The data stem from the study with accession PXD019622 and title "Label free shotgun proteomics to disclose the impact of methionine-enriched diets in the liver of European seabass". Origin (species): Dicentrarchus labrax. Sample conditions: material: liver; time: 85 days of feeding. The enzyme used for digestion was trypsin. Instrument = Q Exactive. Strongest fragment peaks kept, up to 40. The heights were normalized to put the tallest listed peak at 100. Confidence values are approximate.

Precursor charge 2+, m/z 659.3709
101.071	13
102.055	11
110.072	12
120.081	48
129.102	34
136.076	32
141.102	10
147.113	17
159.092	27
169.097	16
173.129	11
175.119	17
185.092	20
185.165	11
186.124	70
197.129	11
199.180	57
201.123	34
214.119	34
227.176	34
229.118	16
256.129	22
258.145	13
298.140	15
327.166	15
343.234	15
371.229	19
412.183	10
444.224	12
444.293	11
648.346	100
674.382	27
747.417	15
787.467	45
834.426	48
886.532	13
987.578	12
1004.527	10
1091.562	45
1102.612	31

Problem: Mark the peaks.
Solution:
ion	m/z
Imm-Y	136.08
Imm-W	159.09
y_1	175.12
a_2	199.18
b_2	227.18
int LSG	258.15
a_4	343.23
b_4	371.23
int SGLW	444.22
y_6	648.35
y_7	834.43
y_9	1004.53
y_10	1091.56

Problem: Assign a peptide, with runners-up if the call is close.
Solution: ILSGLWPVYGGR
Confidence in the match: secure, 99%

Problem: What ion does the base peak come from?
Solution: Ion: y_6. m/z: 648.346. Corresponds to the last 6 residues (PVYGGR), charge 1+.

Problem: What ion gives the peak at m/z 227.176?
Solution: The peak at m/z 227.176 is b_2: the first 2 residues (IL), charge 1+.